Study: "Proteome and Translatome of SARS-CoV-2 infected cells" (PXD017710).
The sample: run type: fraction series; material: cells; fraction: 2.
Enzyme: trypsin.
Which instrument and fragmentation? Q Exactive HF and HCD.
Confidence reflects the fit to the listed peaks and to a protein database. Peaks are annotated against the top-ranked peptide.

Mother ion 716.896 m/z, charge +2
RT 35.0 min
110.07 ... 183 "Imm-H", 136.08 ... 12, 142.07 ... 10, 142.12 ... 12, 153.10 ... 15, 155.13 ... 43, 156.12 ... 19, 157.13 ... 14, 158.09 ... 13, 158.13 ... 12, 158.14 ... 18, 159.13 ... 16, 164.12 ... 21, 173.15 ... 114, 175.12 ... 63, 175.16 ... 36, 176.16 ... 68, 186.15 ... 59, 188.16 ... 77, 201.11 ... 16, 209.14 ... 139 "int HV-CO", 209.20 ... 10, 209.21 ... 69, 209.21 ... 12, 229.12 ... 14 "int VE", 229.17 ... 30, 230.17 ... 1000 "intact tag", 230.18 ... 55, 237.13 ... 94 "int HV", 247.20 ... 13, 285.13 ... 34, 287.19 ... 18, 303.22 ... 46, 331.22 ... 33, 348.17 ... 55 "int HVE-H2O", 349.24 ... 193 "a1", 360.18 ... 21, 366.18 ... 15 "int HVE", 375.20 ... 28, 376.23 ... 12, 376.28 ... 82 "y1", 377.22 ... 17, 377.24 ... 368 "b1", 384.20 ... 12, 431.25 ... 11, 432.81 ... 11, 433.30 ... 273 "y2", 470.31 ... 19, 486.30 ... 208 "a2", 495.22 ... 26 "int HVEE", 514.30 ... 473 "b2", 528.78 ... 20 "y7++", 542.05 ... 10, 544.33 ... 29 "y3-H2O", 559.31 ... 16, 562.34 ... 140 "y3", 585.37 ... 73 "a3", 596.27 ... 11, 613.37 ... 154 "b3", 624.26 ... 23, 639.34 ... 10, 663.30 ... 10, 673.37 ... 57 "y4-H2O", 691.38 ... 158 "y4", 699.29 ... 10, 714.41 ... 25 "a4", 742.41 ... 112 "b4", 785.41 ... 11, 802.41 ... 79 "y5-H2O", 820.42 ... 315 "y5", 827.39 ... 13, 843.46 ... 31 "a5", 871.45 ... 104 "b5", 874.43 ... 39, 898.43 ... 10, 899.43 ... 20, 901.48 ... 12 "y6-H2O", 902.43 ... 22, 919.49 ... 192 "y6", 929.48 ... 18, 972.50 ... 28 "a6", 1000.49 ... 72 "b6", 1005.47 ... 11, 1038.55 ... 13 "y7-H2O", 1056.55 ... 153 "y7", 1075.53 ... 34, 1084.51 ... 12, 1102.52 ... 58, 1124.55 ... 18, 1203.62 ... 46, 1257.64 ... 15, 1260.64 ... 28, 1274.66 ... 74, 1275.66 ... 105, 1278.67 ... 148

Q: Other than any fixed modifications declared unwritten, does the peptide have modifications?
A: Yes. To report: a TMT 6/10/11-plex tag on the N-terminus and a TMT 6/10/11-plex tag on K8.

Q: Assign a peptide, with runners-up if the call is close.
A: (+229.16)-FHVEEEGK(+229.16)
ID confidence: 0.99

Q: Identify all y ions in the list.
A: y1, y2, y3, y4, y5, y6 and y7.

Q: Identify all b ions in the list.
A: b1, b2, b3, b4, b5 and b6.

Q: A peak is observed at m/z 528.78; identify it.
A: The identity of the m/z 528.78 peak is y7++: the last 7 residues (HVEEEGK), charge 2+.

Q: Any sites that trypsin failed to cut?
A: No site was missed.